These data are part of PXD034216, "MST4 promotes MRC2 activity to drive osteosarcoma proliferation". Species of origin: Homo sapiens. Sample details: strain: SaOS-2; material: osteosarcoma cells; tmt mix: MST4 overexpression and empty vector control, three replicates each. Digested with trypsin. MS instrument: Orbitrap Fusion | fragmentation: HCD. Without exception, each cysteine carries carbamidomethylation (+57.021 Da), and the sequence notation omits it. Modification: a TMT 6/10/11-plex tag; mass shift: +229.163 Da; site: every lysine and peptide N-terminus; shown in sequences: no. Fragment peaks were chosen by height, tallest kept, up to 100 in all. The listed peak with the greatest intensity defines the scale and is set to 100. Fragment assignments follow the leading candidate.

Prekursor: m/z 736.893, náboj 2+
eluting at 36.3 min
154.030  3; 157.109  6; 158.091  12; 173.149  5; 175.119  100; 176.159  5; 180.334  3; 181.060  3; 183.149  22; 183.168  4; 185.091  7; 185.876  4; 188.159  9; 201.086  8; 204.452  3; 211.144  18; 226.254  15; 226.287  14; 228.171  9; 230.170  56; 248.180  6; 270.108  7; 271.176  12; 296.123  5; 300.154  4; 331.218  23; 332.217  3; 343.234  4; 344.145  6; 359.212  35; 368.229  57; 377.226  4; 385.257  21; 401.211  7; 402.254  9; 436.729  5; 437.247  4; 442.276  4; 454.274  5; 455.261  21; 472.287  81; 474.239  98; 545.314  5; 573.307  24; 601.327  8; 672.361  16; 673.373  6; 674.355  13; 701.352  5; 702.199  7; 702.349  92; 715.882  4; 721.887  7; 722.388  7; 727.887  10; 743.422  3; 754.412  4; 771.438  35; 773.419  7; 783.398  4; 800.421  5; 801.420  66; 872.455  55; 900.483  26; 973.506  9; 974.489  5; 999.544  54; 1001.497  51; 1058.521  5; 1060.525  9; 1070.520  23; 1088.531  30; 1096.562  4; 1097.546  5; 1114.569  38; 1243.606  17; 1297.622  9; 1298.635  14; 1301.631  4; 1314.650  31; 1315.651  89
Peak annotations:
175.119  y1 +R
385.257  y3 +PL
472.287  y4 +S
601.327  y5 +E
672.361  y6 +A
771.438  y7 +V
900.483  y8 +E
999.544  y9 +V
1114.569  y10 +D
359.212  b1 +E
474.239  b2 +D
573.307  b3 +V
702.349  b4 +E
801.420  b5 +V
872.455  b6 +A
1001.497  b7 +E
1088.531  b8 +S
157.109  y1-H2O
158.091  y1-NH3
271.176  y2-NH3
368.229  y3-NH3
454.274  y4-H2O
455.261  y4-NH3
754.412  y7-NH3
1096.562  y10-H2O
1097.546  y10-NH3
1070.520  b8-H2O
331.218  a1
545.314  a3
674.355  a4
773.419  a5
973.506  a7
727.887  precursor-H2O++
183.149  int. PL-CO
185.091  int. SP
201.086  int. AE
211.144  int. PL
300.154  int. EVA
344.145  int. DVE
230.170  intact tag
Sequences that fit:
* EDVEVAESPLR, 0.99
Mods: only the fixed ones; Monoisotopic mass: 1471.7721 Da; Matched intensity: 76%; Cleavages seen: 9 of 10; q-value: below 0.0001; Source protein: Nuclear pore complex protein Nup88 (NUP88, Q99567); Taxon: Homo sapiens; Observed mass: 1471.771 Da